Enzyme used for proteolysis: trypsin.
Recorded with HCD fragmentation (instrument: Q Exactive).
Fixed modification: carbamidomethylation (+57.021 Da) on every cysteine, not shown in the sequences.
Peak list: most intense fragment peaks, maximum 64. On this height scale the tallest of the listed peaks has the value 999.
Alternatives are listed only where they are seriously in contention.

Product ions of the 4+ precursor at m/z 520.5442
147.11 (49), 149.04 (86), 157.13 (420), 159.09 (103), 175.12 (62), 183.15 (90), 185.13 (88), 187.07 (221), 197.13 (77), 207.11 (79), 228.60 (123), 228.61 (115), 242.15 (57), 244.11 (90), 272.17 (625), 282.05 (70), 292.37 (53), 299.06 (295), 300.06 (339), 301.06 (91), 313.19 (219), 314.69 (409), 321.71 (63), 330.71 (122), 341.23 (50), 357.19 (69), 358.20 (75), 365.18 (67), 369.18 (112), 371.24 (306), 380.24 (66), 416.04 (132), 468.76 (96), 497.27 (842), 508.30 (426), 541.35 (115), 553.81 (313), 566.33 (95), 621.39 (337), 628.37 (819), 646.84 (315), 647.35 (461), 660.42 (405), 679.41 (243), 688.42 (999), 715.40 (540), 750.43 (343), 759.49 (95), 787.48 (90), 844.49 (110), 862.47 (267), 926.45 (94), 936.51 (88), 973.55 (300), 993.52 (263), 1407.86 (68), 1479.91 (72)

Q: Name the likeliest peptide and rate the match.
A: AIRLSFVGELGWELHVPR - 0.99

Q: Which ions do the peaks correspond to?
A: 157.13: a(2); 159.09: immonium W; 175.12: y(1); 185.13: b(2); 187.07: GE internal; 197.13: VP internal; 244.11: GW internal; 272.17: y(2); 341.23: b(3); 371.24: y(3); 468.76: y(7)++; 497.27: y(8)++; 508.30: y(4); 541.35: b(5); 553.81: y(9)++; 621.39: y(5); 646.84: y(11)++; 647.35: y(11)++ M+1; 660.42: a(6); 688.42: b(6); 750.43: y(6); 759.49: a(7); 787.48: b(7); 936.51: y(7); 973.55: b(9); 993.52: y(8)
Likely also present: ALQLGTLFSPAEALK/3 at m/z 520.30, with 147.11: y(1); 313.19: b(3); 628.37: y(6); 715.40: y(7); 844.49: b(8); 862.47: y(8)